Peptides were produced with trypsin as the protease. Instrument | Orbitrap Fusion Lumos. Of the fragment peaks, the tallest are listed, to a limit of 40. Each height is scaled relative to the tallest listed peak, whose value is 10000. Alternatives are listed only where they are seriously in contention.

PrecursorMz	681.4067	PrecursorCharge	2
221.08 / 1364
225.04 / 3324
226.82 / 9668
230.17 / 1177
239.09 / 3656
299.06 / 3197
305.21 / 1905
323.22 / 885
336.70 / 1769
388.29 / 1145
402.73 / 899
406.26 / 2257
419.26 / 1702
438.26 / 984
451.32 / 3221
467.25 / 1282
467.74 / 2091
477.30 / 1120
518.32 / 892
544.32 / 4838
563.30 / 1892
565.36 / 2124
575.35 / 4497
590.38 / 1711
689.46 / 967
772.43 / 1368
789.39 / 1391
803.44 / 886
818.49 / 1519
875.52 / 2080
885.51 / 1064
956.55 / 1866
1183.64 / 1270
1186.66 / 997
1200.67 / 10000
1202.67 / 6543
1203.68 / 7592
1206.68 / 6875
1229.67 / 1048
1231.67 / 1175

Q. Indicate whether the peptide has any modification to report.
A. Yes, it is modified: a TMTpro tag on the N-terminus.

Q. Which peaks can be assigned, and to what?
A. 544.32 -> y5 | 406.26 -> b1 | 875.52 -> b6 | 305.21 -> whole tag | 956.55 -> y9 | 590.38 -> b3 | 818.49 -> b5 | 772.43 -> y7 | 477.30 -> b2 | 885.51 -> y8

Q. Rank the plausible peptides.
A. [+304.2071]-TAIVEGLAQR
P(correct): 99%

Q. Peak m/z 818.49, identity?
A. Ion: b5. m/z: 818.49. Corresponds to the first 5 residues (TAIVE), charge 1+.